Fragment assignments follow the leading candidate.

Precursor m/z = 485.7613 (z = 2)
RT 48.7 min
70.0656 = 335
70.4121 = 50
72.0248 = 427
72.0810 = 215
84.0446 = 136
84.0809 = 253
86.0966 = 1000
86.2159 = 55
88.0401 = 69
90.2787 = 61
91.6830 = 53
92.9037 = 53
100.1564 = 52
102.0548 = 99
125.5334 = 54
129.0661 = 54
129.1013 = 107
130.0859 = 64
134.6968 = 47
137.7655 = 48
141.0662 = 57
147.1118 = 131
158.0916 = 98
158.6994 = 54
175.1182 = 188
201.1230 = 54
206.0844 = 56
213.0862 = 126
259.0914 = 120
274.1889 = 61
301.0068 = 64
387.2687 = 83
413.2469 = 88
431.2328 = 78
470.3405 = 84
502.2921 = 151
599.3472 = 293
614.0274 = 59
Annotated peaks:
70.0656  imm. P
72.0810  imm. V
84.0446  imm. E-H2O
86.0966  imm. L/I
88.0401  imm. D
102.0548  a1
158.0916  y1-NH3
175.1182  y1
213.0862  int PD
259.0914  b2
274.1889  y2
387.2687  y3
502.2921  y4
599.3472  y5
What it could be:
* EELPDLVR, high
Elemental formula: C42H71N11O15
Monoisotopic mass: 969.5131 Da
Error: -5.2 ppm
Bond coverage: 6 of 7
Species: Nitrospira moscoviensis
Order not shown by the fragments: none

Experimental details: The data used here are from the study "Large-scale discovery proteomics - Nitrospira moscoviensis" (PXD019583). The sample originates from Nitrospira moscoviensis. Conditions of this sample: run type: fraction series; strain: M-1; genome: NZ_CP011801.1; material: cells; medium: NOB mineral salts medium with nitrite; setting: membrane bioreactor, steady state; extract: soluble protein fraction, high pH reversed-phase fractionated; fraction: high pH fraction 2. The proteins underwent trypsin digestion. Spectra from Q Exactive.